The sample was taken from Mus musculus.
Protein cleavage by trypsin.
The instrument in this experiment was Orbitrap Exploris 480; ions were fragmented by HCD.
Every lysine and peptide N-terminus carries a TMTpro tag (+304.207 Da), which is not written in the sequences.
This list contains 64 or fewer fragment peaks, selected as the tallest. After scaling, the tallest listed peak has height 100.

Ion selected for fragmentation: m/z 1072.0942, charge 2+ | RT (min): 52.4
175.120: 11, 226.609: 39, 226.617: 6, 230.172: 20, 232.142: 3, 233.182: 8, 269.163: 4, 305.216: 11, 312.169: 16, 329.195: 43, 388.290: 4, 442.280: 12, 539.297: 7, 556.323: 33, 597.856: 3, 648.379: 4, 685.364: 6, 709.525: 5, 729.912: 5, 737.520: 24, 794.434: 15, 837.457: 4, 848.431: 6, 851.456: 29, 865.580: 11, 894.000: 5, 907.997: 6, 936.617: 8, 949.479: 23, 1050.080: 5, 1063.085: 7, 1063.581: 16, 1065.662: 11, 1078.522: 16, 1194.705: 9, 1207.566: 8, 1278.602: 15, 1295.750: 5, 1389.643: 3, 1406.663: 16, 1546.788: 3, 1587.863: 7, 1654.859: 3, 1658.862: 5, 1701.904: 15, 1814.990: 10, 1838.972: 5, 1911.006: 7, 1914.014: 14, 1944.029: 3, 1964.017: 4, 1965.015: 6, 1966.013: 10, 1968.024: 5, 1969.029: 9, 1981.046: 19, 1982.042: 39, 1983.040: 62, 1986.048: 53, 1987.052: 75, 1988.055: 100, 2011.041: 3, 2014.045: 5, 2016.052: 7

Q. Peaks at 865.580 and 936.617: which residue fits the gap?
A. Spacing 71.037 -> alanine (A), residue mass 71.037.

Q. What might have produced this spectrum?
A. KQAEETYENIPGR
Posterior probability: 0.99

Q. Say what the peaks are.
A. 175.120 y1, 232.142 y2, 305.216 intact tag, 312.169 y3-NH3, 329.195 y3, 442.280 y4, 539.297 y5-NH3, 556.323 y5, 648.379 b6++, 685.364 y6, 709.525 a1, 729.912 b7++, 737.520 b1, 794.434 b8++, 848.431 y7, 851.456 b9++, 865.580 b2, 907.997 b10++, 936.617 b3, 949.479 y8, 1063.085 prec-H2O++, 1063.581 prec-NH3++, 1065.662 b4, 1078.522 y9, 1194.705 b5, 1207.566 y10, 1278.602 y11, 1295.750 b6, 1389.643 y12-NH3, 1406.663 y12, 1587.863 b8, 1701.904 b9, 1814.990 b10

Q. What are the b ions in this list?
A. b1, b2, b3, b4, b5, b6, b7, b8, b9 and b10.

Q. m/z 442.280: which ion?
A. The signal at m/z 442.280 corresponds to y4, namely the last 4 residues (IPGR), charge 1+.

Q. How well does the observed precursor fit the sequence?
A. The error is +8.0 ppm relative to the theoretical m/z of 1072.0856.